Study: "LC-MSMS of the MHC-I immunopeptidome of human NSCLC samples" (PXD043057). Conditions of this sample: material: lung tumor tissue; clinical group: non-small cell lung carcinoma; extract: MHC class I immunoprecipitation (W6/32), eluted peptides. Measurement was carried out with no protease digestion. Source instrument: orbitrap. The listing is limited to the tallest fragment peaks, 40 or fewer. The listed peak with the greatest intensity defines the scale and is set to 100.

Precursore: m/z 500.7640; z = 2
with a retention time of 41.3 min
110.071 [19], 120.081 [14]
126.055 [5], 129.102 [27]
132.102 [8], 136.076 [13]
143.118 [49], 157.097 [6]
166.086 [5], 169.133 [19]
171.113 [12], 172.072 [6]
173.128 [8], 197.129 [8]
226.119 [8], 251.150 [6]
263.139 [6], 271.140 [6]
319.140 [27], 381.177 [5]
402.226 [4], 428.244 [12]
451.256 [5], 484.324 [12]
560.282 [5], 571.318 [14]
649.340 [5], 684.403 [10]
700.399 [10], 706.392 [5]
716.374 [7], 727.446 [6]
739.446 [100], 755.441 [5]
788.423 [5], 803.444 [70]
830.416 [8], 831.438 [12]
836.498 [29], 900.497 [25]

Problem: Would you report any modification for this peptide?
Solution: Nope.

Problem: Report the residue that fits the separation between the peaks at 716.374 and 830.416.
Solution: The spacing of 114.042 matches asparagine (N), whose residue mass is 114.043.

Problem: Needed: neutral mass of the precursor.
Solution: Evaluating 2 × (m/z − 1.00728) gives 999.513 Da.

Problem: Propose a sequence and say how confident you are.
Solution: AVNGVQLHY - 99%

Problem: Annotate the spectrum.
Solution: 110.07 = immonium H | 136.08 = immonium Y | 143.12 = a2 | 171.11 = b2 | 271.14 = int VNG | 319.14 = y2 | 560.28 = y4 | 716.37 = y6 | 830.42 = y7

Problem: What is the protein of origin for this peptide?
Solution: Serine hydrolase BPHL (BPHL, Q86WA6), residues 45 to 53.